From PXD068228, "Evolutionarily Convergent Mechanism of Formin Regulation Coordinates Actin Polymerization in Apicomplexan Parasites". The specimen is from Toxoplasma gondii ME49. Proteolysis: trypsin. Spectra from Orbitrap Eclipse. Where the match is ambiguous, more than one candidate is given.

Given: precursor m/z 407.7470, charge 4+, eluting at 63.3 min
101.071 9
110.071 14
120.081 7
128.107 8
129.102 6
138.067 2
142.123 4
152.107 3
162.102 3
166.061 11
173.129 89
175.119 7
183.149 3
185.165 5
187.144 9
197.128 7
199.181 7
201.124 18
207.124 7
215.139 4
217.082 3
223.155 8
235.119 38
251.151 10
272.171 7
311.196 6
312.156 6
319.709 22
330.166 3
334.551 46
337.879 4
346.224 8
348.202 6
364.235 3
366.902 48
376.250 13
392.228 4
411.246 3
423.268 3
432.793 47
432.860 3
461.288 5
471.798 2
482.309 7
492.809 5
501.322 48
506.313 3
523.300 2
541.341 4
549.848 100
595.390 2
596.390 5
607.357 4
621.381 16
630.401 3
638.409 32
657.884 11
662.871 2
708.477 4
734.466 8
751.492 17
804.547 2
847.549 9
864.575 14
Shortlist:
#1 TVLTDPHLLPIRPR (prob. 0.99)
Molecular formula: C74H126N22O19
Theoretical neutral mass: 1626.9570 Da
Mass error: +1.2 ppm
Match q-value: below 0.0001
Observed mass: 1626.959 Da
Explained peaks: 175.119 [y1] | 272.171 [y2] | 638.409 [y5] | 319.709 [y5^2] | 751.492 [y6] | 376.250 [y6^2] | 864.575 [y7] | 432.793 [y7^2] | 501.322 [y8^2] | 334.551 [y8^3] | 549.848 [y9^2] | 366.902 [y9^3] | 607.357 [y10^2] | 657.884 [y11^2] | 201.124 [b2] | 411.246 [y3-NH3] | 621.381 [y5-NH3] | 311.196 [y5-NH3^2] | 734.466 [y6-NH3] | 847.549 [y7-NH3] | 492.809 [y8-NH3^2] | 173.129 [a2] | 187.144 [internal LT-CO] | 197.128 [internal LT-H2O] | 207.124 [internal PH-CO] | 215.139 [internal LT] | 217.082 [internal TD] | 223.155 [internal HL-CO] | 235.119 [internal PH] | 251.151 [internal HL] | 312.156 [internal LTD-H2O] | 330.166 [internal LTD] | 348.202 [internal PHL] | 364.235 [internal HLL] | 461.288 [internal PHLL] | 110.071 [immonium H]